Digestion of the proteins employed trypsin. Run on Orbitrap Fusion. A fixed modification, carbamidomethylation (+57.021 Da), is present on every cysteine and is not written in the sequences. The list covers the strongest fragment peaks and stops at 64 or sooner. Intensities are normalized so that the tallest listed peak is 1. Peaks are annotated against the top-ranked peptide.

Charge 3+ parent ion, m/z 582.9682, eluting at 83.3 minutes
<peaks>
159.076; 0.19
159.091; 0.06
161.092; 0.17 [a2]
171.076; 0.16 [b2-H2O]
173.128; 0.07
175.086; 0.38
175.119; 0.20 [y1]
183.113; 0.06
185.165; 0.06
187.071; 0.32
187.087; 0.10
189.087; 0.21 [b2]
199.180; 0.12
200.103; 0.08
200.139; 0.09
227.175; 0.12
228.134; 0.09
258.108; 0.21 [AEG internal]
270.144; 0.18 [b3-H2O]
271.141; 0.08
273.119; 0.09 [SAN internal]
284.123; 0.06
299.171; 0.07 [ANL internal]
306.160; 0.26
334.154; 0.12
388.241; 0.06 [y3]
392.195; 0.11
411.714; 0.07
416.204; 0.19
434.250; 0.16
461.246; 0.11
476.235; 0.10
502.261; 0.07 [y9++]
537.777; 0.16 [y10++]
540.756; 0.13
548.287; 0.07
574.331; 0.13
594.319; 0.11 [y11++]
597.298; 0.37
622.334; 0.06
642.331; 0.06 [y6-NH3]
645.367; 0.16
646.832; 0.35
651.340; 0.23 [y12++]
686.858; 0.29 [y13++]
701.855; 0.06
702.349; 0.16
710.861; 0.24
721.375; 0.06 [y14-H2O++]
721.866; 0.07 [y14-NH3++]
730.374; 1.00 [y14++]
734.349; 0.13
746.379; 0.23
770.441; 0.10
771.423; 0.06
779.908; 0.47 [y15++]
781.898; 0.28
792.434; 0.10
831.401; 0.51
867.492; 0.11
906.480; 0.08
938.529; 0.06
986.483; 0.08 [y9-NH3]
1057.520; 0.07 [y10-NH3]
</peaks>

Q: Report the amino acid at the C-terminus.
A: R = arginine.

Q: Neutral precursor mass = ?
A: With 1.00728 as the proton mass, (m/z − 1.00728) × 3 = 1745.883 Da.

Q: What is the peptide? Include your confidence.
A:
- STVSANLACALAAEGRR: 99%
Probable second peptide in the scan: FWPGEGVGMGK, charge 2, m/z 582.78; its peaks: b2 334.154, y4 392.195, y6 548.287, y8 734.349, y9 831.401